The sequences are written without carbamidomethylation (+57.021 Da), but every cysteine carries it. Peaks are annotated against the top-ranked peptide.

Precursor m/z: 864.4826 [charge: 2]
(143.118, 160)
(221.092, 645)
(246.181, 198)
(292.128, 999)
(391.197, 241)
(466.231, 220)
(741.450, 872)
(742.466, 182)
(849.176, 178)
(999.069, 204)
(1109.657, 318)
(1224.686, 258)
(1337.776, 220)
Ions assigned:
mz,ion
246.181,y2 +VK
741.450,y7
1109.657,y11
1224.686,y12 +D
1337.776,y13 +L
221.092,b2 +GY
292.128,b3 +A
391.197,b4 +V
Peptide call: GYAVLDGPTLPIVADVK - 90%
Theoretical neutral mass: 1726.9505 Da
Cleavages seen: 7 of 16
Protein match: Probable glutamyl endopeptidase, chloroplastic (CHLRE_07g313122v5, A0A2K3DII0)
Taxon: Chlamydomonas reinhardtii
Observed mass: 1726.951 Da
Residues the ladder does not order: G1-Y2, G7-L10, P11-D15, V16-K17

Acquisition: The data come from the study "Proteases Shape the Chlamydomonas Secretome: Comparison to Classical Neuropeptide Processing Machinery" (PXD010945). Sample source (organism): Chlamydomonas reinhardtii. Proteins were cut into peptides with trypsin. What were the spectra measured on? Orbitrap Fusion.